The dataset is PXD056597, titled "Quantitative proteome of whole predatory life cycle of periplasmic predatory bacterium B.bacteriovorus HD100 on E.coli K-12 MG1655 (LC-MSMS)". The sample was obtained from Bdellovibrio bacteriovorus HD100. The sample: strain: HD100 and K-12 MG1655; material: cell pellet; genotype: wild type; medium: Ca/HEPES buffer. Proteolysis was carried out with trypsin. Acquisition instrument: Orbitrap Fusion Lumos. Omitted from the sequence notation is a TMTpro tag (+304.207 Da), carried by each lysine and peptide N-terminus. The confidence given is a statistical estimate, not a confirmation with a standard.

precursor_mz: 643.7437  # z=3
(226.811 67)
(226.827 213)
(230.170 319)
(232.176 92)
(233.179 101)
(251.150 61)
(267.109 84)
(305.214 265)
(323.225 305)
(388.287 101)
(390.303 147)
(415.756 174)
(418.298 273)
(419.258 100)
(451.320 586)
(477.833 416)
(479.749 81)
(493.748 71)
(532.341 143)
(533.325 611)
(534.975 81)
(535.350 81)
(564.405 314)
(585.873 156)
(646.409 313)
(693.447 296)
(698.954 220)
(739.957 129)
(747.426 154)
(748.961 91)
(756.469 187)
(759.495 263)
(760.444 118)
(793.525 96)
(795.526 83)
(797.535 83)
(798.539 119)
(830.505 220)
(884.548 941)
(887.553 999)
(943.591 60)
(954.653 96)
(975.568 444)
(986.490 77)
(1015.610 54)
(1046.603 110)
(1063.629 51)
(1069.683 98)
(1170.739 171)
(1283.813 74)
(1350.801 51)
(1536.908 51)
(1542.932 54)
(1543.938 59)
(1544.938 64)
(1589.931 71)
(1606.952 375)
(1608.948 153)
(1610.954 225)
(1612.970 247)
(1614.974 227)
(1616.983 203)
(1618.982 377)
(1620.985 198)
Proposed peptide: LDLLTDAKK (confidence 0.99)
Modifications: only the fixed ones
Molecular formula: C69[13C]21H156N14[15N]6O24
Monoisotopic mass: 1928.2128 Da
Backbone bonds with an ion: 8 of 8
Observed mass: 1928.209 Da
Stretches of unproven order: none
Ion assignments:
- 533.325: b2
- 451.320: y1
- 975.568: b6
- 477.833: y3^2
- 646.409: b3
- 418.298: b1
- 305.214: intact tag
- 759.495: b4
- 698.954: y7^2
- 756.469: y8^2
- 1170.739: y5
- 585.873: y5^2
- 390.303: a1
- 739.957: b8^2
- 1046.603: b7
- 1069.683: y4
- 954.653: y3
- 535.350: y4^2
- 1283.813: y6